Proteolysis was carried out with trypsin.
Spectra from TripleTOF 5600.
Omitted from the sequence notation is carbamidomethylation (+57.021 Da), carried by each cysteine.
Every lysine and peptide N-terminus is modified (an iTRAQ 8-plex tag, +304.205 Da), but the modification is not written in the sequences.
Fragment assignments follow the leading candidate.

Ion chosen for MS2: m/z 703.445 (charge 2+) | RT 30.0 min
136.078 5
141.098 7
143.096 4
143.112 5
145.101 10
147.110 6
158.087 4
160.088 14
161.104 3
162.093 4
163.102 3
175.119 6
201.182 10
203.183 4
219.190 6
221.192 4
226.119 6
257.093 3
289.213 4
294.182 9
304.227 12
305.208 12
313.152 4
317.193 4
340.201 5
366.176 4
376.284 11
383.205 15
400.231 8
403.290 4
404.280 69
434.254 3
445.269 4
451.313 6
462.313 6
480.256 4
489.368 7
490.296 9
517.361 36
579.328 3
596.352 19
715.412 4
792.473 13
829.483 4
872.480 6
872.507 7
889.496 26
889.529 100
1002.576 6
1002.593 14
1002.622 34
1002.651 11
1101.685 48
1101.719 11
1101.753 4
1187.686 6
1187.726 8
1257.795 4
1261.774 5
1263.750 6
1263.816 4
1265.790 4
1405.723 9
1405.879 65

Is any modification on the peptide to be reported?
No, none to report.

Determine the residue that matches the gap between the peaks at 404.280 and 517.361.
Here the gap is 113.081, a match for leucine or isoleucine (L/I) with its residue mass of 113.084.

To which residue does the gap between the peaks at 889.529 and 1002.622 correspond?
The gap comes to 113.093. The residue that fits is leucine or isoleucine (L/I), residue mass 113.084.

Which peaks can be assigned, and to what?
mz,ion
175.12,y(1)
400.23,y(3)
596.35,y(5)
792.47,y(7)
889.53,y(8)
445.27,y(8)^2
1002.62,y(9)
404.28,b(1)
517.36,b(2)
383.21,y(3)-17
579.33,y(5)-17
872.51,y(8)-17
376.28,a(1)
489.37,a(2)
1405.88,p
226.12,int. PQ
294.18,int. PPV

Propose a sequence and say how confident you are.
VLPPVPVPQR 0.99

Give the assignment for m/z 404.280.
m/z 404.280: b(1), the first residue (V), charge 1+.